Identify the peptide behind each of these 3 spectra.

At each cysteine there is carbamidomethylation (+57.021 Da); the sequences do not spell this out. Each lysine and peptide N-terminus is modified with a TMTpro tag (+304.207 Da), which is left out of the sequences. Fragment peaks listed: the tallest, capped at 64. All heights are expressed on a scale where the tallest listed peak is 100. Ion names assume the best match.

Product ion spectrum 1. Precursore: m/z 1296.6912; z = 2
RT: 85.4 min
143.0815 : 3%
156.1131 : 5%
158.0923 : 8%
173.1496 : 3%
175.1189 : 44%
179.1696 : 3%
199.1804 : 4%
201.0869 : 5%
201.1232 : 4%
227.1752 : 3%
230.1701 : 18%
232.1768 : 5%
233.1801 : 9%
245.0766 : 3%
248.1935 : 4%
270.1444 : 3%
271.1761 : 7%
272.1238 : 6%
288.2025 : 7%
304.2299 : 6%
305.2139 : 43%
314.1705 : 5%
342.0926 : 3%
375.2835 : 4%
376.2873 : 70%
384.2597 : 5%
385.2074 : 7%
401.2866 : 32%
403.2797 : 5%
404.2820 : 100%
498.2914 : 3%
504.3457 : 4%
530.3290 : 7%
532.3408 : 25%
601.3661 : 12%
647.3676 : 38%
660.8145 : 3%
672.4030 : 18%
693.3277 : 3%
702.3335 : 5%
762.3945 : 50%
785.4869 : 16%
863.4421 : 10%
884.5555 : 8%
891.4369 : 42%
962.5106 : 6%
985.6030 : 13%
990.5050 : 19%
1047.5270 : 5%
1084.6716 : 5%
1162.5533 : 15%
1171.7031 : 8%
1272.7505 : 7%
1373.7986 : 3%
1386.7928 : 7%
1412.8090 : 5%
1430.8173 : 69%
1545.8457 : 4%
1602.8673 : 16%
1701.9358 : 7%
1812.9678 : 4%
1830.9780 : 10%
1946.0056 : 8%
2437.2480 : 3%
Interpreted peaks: [(404.2820, "b1"), (376.2873, "a1"), (1430.8173, "y14"), (762.3945, "b4"), (175.1189, "y1"), (305.2139, "whole tag"), (891.4369, "b5"), (647.3676, "b3"), (401.2866, "y3"), (532.3408, "b2"), (990.5050, "b6"), (672.4030, "y6"), (785.4869, "y7"), (1602.8673, "y16"), (1162.5533, "b8"), (985.6030, "y9"), (601.3661, "y5"), (1830.9780, "y18"), (863.4421, "a5"), (158.0923, "y1-NH3"), (1946.0056, "y19"), (884.5555, "y8"), (1171.7031, "y11"), (271.1761, "y2-NH3"), (530.3290, "y4"), (1701.9358, "y17"), (385.2074, "internal LAAE"), (288.2025, "y2"), (1272.7505, "y12"), (272.1238, "internal VGD"), (962.5106, "a6"), (1084.6716, "y10"), (314.1705, "internal AEL"), (1412.8090, "y14-H2O"), (201.0869, "internal AE"), (384.2597, "y3-NH3"), (1047.5270, "b7"), (1812.9678, "y18-H2O"), (199.1804, "internal LL-CO"), (504.3457, "a2"), (1545.8457, "y15"), (201.1232, "internal VT"), (245.0766, "internal DE"), (1373.7986, "y13"), (143.0815, "internal AA"), (227.1752, "internal LL")]
Candidate: VQDDEVGDGTTSVTVLAAELLR - 0.99
Chemical formula: C104[13C]7H187N27[15N]2O41
Share of listed intensity explained: 90%
Bonds covered: 21 of 21
Measured neutral mass: 2591.368 Da
Order taken from the database: none

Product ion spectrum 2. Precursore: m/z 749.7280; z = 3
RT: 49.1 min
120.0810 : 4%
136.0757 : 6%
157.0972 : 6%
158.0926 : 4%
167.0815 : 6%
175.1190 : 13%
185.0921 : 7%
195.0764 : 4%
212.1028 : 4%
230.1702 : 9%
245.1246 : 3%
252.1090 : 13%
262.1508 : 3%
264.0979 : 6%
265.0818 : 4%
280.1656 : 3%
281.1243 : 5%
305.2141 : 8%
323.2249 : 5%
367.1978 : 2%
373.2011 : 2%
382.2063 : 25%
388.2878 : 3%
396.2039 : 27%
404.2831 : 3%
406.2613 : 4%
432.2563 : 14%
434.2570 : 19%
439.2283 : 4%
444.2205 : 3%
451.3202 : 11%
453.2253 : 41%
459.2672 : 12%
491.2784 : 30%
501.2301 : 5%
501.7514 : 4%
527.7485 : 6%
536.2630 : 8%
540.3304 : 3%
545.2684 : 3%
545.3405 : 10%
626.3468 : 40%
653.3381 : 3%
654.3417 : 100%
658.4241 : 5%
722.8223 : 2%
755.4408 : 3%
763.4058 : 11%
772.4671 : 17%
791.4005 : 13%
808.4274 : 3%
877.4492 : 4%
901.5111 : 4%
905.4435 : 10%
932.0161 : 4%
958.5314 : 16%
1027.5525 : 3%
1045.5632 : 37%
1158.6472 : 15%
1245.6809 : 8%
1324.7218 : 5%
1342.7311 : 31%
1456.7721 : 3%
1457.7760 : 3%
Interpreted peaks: [(654.3417, "b3"), (453.2253, "b5^2+"), (626.3468, "a3"), (1045.5632, "y10"), (1342.7311, "y13"), (491.2784, "b2"), (396.2039, "b4^2+"), (434.2570, "b1"), (772.4671, "y7"), (958.5314, "y9"), (1158.6472, "y11"), (432.2563, "y4"), (252.1090, "internal HN"), (175.1190, "y1"), (791.4005, "b4"), (763.4058, "a4"), (905.4435, "b5"), (545.3405, "y5"), (536.2630, "b7-H2O^2+"), (1245.6809, "y12"), (305.2141, "whole tag"), (185.0921, "internal PS"), (167.0815, "internal PS-H2O"), (136.0757, "immonium Y"), (157.0972, "internal PS-CO"), (658.4241, "y6"), (1324.7218, "y13-H2O"), (501.7514, "b6^2+"), (212.1028, "internal NP"), (877.4492, "a5"), (406.2613, "a1"), (158.0926, "y1-NH3"), (901.5111, "y8"), (444.2205, "b5-H2O^2+"), (1457.7760, "y14 iso1"), (245.1246, "y2-NH3"), (545.2684, "b7^2+"), (1456.7721, "y14"), (1027.5525, "y10-H2O"), (262.1508, "y2"), (755.4408, "y7-NH3")]
Candidate: EGYHNPSISGENLIGLSR - 0.99
Chemical formula: C91[13C]7H156N26[15N]2O32
Share of listed intensity explained: 82%
Bonds covered: 16 of 17
Measured neutral mass: 2246.162 Da
Order taken from the database: G15-L16

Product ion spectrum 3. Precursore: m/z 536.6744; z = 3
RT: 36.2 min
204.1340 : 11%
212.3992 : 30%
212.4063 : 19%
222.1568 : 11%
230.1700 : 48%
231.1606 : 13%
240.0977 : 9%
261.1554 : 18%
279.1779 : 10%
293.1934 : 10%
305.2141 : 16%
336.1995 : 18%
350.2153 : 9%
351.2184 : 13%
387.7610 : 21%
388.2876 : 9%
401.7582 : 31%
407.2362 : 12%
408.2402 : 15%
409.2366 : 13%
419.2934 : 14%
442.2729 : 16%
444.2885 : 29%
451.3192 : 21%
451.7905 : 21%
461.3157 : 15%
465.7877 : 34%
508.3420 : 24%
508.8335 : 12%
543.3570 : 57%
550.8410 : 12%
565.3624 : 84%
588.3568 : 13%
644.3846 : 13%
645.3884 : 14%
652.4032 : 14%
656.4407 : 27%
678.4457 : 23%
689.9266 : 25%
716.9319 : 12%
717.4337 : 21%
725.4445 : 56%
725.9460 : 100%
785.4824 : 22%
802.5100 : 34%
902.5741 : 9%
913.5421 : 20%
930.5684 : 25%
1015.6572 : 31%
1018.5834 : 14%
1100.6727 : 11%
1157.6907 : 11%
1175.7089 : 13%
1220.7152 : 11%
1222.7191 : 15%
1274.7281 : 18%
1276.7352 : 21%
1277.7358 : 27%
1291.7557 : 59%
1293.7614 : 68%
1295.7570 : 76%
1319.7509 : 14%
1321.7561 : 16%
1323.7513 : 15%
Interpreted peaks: [(565.3624, "y3"), (543.3570, "b2-NH3"), (802.5100, "b4"), (465.7877, "b5^2+"), (401.7582, "b4^2+"), (656.4407, "b3-NH3"), (930.5684, "b5"), (508.3420, "y2"), (678.4457, "y4"), (785.4824, "b4-NH3"), (451.3192, "y1"), (913.5421, "b5-NH3"), (305.2141, "whole tag"), (461.3157, "b1"), (231.1606, "b1^2+"), (550.8410, "b7^2+"), (1100.6727, "b7"), (1157.6907, "b8"), (350.2153, "y7^3+"), (902.5741, "a5")]
Candidate: RVIEQLGGK - 0.99
Chemical formula: C59[13C]14H128N16[15N]4O19
Share of listed intensity explained: 33%
Bonds covered: 7 of 8
Measured neutral mass: 1607.001 Da
Order taken from the database: I3-E4

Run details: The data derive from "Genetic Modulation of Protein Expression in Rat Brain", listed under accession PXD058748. Sample organism: Rattus norvegicus. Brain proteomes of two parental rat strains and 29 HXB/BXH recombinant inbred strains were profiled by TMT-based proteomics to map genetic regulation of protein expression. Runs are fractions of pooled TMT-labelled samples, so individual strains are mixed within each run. The sample: material: whole brain. Digest: trypsin. Instrument: Orbitrap Fusion; fragmentation: HCD.